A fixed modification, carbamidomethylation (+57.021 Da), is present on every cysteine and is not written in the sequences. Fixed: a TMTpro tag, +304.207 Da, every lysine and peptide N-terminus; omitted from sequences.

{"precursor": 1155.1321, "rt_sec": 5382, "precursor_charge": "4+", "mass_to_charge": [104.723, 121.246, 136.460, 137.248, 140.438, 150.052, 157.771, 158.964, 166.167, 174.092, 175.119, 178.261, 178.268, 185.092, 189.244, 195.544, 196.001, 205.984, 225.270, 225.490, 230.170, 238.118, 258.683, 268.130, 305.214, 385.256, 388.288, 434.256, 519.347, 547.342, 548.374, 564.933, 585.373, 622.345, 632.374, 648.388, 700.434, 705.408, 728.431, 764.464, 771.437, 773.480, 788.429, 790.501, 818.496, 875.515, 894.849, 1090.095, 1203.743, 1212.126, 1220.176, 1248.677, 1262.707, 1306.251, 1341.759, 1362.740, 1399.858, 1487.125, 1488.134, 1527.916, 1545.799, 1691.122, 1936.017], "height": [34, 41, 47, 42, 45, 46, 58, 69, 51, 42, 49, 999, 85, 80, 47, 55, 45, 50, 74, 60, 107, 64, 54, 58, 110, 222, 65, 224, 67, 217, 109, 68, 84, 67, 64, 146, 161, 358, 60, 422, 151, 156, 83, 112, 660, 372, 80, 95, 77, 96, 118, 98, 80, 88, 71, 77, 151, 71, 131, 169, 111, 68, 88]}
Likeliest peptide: EITGIGPSTTTETETIAKYEIMDGAPVKGESIPIR
How sure: near certain
Calculated mass: 4616.5081 Da
Error: -1.9 ppm
Intensity explained: 57%
Bond coverage: 17 of 34
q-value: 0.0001
Protein: Vacuolar protein sorting-associated protein 26A (Vps26a, P40336)
Residues: 215-249
Organism: Mus musculus
Stretches of unproven order: P7-T11, E12-I16, Y19-D23, G24-A25, P26-V27, G29-E30, S31-I32, P33-I34
Fragment assignments:
175.119 y(1)
185.092 int. PS
305.214 intact tag
385.256 y(3)
434.256 b(1)
519.347 a(2)
547.342 b(2)
585.373 y(5)
648.388 b(3)
700.434 y(10)++
705.408 b(4)
764.464 y(12)++
771.437 y(7)
790.501 a(5)
818.496 b(5)
875.515 b(6)
894.849 y(19)+++
1090.095 y(17)++
1203.743 y(8)
1220.176 b(18)++
1306.251 y(18)++
1341.759 y(19)++
1362.740 b(11)
1399.858 y(10)
1527.916 y(12)
1545.799 b(23)++
1936.017 b(16)

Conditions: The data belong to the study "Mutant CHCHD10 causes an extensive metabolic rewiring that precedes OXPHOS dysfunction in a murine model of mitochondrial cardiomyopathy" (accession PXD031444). Species: Mus musculus. The digesting enzyme was trypsin. Spectra were acquired by HCD fragmentation; the instrument was Orbitrap Fusion Lumos.